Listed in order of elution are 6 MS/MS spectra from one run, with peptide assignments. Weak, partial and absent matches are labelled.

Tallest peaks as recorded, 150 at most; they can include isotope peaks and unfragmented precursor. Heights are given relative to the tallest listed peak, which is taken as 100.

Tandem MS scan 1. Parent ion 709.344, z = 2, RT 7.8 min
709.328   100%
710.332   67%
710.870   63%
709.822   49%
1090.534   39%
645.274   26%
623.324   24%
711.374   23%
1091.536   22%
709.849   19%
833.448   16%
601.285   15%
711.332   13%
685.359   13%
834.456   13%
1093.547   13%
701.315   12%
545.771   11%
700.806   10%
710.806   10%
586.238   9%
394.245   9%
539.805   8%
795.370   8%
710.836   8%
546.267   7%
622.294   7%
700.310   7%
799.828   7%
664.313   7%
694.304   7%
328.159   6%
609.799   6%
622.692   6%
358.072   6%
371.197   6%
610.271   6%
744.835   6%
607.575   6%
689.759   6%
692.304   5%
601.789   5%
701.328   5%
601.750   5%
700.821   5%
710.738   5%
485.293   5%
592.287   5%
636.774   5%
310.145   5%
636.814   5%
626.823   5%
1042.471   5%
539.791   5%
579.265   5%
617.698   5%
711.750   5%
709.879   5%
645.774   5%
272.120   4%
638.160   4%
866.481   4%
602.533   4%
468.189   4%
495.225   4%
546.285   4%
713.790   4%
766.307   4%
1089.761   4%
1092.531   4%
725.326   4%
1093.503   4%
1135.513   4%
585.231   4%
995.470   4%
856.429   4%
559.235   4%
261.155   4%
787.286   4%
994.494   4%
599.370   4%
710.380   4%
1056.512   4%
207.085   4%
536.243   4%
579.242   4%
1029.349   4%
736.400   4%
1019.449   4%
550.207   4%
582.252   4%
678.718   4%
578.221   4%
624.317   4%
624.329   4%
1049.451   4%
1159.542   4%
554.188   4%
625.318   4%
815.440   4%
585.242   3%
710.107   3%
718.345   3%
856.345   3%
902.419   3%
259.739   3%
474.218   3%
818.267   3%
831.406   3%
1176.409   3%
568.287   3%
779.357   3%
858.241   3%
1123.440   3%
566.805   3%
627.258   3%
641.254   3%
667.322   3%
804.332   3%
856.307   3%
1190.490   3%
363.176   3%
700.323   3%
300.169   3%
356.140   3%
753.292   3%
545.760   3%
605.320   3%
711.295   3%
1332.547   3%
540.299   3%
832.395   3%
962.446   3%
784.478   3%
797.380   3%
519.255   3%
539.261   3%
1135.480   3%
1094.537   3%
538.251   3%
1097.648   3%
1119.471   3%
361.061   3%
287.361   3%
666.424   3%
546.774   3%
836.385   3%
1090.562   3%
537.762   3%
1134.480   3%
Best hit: AGAQPC(cam)PLPQHNK (0.99)
Modified residues: carbamidomethylation on C6
Ions assigned:
261.155 → y2
310.145 → b4-H2O
328.159 → b4
363.176 → int. PQH
545.771 → y9 2+
579.265 → b11 2+
585.242 → b6
601.285 → y10-NH3 2+
601.789 → y10-NH3 2+ 13C
609.799 → y10 2+
623.324 → y5
624.329 → y5 13C
636.814 → y11-NH3 2+
700.821 → parent-NH3 2+
701.328 → parent-NH3 2+ 13C
736.400 → y6
795.370 → b8
833.448 → y7
834.456 → y7 13C
1090.534 → y9
1091.536 → y9 13C
1092.531 → y9 13C2

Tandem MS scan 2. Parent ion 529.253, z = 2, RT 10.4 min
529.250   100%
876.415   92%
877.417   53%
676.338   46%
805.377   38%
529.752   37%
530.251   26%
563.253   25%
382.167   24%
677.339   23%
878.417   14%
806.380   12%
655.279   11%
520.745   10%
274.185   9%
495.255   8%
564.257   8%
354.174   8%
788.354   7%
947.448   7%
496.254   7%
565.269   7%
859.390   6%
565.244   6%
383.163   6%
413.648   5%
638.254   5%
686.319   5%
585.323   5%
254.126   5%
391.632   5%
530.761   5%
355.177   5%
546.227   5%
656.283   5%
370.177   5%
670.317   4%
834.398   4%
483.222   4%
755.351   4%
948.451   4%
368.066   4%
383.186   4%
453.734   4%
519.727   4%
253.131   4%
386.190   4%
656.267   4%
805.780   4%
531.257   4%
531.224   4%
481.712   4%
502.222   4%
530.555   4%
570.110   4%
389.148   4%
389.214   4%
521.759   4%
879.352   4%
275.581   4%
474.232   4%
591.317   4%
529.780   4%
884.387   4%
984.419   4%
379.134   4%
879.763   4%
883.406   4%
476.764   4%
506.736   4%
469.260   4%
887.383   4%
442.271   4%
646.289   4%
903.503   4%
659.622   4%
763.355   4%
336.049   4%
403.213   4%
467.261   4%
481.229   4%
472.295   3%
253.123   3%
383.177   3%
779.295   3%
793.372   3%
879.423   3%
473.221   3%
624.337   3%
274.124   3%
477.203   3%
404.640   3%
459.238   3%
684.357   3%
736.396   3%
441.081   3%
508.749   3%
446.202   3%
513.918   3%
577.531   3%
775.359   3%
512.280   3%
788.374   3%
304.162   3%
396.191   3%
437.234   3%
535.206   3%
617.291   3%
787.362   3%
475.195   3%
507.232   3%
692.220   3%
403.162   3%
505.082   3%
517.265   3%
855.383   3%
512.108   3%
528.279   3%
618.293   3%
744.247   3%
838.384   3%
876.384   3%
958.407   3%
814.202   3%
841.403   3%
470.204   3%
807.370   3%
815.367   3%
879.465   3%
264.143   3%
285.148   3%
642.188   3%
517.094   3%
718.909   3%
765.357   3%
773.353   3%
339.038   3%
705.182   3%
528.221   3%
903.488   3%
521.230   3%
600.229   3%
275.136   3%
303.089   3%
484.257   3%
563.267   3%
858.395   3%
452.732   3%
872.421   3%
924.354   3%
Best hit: none found

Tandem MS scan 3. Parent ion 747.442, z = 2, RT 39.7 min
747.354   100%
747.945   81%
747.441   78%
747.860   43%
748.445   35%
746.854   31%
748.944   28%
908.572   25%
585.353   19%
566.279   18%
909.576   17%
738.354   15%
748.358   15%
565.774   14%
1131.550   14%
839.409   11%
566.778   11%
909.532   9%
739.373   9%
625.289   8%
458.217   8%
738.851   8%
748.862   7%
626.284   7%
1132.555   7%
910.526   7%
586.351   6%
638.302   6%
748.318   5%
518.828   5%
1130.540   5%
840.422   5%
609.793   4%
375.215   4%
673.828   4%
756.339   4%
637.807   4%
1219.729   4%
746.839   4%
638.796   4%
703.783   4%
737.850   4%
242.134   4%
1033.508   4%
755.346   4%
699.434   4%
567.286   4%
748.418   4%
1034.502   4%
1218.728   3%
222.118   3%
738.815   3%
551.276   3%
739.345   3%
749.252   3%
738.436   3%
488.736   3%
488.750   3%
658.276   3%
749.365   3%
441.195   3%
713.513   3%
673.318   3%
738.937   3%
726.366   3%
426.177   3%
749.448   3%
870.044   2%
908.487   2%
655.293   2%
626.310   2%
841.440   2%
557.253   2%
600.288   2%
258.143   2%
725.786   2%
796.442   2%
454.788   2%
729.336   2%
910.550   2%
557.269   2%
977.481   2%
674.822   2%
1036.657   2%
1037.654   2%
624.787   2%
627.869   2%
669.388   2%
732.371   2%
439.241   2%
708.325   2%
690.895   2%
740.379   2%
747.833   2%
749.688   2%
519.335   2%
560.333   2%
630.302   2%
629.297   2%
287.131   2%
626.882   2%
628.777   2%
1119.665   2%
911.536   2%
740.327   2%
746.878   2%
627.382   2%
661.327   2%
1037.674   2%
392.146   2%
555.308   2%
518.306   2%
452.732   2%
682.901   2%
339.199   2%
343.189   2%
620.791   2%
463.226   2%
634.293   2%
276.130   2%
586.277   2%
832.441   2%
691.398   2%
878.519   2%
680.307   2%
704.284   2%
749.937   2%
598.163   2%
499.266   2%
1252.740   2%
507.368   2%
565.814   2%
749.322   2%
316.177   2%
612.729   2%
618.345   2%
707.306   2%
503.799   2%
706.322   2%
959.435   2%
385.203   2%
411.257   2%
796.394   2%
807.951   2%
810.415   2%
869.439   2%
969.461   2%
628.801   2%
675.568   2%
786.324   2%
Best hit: LQTDKPIIPLVEK (0.99)
Modified residues: none
Ions assigned:
258.143 → y2-H2O
343.189 → b3
375.215 → y3
441.195 → b4-NH3
454.788 → y8 2+
458.217 → b4
503.799 → b9 2+
518.828 → y9 2+
519.335 → y9 2+ 13C
560.333 → b10 2+
585.353 → y5
618.345 → y11-NH3 2+
626.882 → y11 2+
627.382 → y11 2+ 13C
690.895 → y12 2+
691.398 → y12 2+ 13C
738.436 → parent-H2O 2+
738.937 → parent-H2O 2+ 13C
747.441 → parent 2+
747.945 → parent 2+ 13C
796.442 → b7
908.572 → y8
909.532 → b8
909.576 → y8 13C
1036.657 → y9
1037.654 → y9 13C
1119.665 → b10
1218.728 → b11
1219.729 → b11 13C
1252.740 → y11

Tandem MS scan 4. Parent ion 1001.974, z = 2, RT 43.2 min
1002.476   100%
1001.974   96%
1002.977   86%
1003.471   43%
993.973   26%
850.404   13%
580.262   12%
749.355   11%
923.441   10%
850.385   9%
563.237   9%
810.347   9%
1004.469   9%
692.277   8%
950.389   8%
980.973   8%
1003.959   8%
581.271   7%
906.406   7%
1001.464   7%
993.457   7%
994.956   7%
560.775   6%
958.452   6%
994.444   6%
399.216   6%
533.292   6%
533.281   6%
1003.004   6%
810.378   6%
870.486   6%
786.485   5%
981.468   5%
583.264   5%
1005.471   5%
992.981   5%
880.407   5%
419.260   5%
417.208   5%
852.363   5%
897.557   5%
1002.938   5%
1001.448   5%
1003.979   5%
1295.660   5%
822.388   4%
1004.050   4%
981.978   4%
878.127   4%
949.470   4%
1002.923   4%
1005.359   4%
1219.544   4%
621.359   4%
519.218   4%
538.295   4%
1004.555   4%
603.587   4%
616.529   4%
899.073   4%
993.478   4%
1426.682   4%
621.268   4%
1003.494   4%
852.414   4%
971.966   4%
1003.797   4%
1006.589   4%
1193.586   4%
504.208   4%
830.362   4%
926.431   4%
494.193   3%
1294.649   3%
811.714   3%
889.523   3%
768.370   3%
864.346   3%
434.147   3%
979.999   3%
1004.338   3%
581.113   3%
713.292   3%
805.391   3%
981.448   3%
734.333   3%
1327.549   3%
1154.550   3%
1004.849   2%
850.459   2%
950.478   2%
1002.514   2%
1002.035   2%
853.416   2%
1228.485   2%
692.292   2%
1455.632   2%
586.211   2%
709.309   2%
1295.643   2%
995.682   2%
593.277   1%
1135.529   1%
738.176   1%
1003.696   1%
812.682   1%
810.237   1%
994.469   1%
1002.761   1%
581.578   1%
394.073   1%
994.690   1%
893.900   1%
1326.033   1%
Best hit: K(carb)STGYETLMVTSEDGITK (0.90)
Modified residues: carbamylation on K1
Ions assigned:
417.208 → b4
533.292 → y5
563.237 → b5-NH3
580.262 → b5
581.271 → b5 13C
692.292 → b6-NH3
709.309 → b6
749.355 → y7
810.378 → b7
822.388 → y15 2+
850.404 → y8
906.406 → b8-NH3
923.441 → b8
949.470 → y9
950.478 → y9 13C
992.981 → parent-H2O 2+
993.457 → parent-NH3 2+
993.478 → parent-H2O 2+ 13C
1001.974 → parent 2+
1002.476 → parent 2+ 13C
1135.529 → b10-H2O
1193.586 → y11
1294.649 → y12
1295.643 → y12 13C
1295.660 → y12 13C

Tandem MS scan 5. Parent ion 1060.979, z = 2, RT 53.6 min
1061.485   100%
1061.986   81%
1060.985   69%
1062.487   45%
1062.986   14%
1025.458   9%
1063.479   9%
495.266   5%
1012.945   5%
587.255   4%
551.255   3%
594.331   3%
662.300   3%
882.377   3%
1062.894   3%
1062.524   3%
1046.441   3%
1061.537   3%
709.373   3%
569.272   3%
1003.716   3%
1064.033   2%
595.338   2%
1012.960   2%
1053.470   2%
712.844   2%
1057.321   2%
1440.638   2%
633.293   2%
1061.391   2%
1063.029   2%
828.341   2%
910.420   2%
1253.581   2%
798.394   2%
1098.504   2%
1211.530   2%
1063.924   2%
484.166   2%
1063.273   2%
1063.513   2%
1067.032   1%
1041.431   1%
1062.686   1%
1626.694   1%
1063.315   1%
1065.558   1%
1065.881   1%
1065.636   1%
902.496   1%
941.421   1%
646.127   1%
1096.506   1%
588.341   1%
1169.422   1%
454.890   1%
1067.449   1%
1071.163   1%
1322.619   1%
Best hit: PIFHVNSDDPEAVMYVC(cam)K (0.90)
Modified residues: carbamidomethylation on C17
Ions assigned:
495.266 → b4
551.255 → y4-H2O
569.272 → y4
594.331 → b5
595.338 → b5 13C
882.377 → y15 2+
1025.458 → b9
1060.985 → parent 2+
1061.485 → parent 2+ 13C
1061.986 → parent 2+ 13C2
1062.487 → parent 2+ 13C3
1096.506 → y9
1211.530 → y10
1626.694 → y14

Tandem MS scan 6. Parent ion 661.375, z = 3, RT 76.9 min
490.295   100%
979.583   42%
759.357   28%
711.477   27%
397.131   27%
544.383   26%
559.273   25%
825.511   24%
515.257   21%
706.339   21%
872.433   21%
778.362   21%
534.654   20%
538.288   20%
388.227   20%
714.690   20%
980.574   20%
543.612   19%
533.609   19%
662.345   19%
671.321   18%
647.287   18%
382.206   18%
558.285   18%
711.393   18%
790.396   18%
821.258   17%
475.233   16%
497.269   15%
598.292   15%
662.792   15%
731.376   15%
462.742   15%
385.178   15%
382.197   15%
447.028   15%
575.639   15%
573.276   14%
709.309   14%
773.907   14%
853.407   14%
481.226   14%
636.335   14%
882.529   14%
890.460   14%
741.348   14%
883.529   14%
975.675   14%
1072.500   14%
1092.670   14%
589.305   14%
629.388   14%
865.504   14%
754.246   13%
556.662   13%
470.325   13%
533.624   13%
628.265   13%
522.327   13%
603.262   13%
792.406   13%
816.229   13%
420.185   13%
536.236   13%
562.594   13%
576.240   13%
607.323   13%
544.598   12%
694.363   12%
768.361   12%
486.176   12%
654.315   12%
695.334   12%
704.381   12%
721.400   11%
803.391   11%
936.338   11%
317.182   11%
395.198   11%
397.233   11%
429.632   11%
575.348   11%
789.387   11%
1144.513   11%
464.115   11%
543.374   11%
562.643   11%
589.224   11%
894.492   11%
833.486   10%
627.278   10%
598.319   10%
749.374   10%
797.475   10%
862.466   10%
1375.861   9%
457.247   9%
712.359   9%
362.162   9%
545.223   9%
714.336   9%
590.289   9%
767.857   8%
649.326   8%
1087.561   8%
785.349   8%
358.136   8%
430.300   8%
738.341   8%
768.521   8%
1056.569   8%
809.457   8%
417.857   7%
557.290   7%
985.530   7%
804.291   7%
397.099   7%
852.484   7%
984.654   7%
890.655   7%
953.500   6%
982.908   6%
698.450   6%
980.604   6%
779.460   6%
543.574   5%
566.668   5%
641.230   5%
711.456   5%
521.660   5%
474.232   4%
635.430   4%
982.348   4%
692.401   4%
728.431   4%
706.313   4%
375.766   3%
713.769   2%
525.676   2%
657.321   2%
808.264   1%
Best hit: TFAATDGLLLPGNPAIGILK (0.90)
Modified residues: none
Ions assigned:
430.300 → y4
474.232 → b5-H2O
490.295 → y10 2+
543.374 → y5
711.477 → y7
759.357 → b8-H2O
825.511 → y8
865.504 → y9-NH3
872.433 → b9-H2O
882.529 → y9
883.529 → y9 13C
890.460 → b9
979.583 → y10
985.530 → b10-H2O
1092.670 → y11
1375.861 → y14

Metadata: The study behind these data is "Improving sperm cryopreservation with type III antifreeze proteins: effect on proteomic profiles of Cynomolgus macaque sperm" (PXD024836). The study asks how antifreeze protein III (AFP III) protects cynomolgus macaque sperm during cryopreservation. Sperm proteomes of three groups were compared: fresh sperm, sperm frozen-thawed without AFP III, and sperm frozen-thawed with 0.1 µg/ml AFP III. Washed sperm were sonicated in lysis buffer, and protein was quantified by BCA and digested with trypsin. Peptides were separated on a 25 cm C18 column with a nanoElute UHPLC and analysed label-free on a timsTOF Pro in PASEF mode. Recorded for this sample: organism: Macaca fascicularis; material: sperm. Digestion of the proteins employed trypsin. The measurements were made on timsTOF Pro.